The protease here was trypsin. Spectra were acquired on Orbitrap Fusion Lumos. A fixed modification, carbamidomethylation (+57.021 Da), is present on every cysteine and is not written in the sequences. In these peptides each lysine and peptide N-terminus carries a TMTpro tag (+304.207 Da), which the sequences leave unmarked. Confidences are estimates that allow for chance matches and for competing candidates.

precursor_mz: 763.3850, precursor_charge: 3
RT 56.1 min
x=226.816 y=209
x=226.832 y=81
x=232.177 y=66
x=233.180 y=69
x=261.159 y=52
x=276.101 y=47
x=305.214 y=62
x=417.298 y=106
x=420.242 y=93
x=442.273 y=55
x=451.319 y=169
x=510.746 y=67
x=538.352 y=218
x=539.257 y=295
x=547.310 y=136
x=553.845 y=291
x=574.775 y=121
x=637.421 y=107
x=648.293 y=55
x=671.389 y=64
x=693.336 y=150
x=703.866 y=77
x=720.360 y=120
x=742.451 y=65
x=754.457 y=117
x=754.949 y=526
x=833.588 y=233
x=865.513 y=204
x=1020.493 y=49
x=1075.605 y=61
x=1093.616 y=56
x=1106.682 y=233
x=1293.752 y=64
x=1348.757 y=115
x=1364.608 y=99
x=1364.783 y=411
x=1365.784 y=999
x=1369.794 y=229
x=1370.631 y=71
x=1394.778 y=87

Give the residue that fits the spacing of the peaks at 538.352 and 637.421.
The residue matching the gap of 99.069 is valine (V), residue mass 99.068.

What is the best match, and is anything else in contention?
1. HYDWNGAM[+15.9949]QPMVSK, probability 99%

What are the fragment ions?
276.10	internal GAM[+15.9949]
305.21	tag ion
442.27	b1
451.32	y1
510.75	b5^2
538.35	y2
539.26	b6^2
574.78	b7^2
637.42	y3
648.29	b8^2
720.36	b3
865.51	y5
1020.49	b5
Likely also present: DASDLLRK, 2+, precursor 763.46. Ions: b4 693.34, y4 833.59, b7 1075.61, y7 1106.68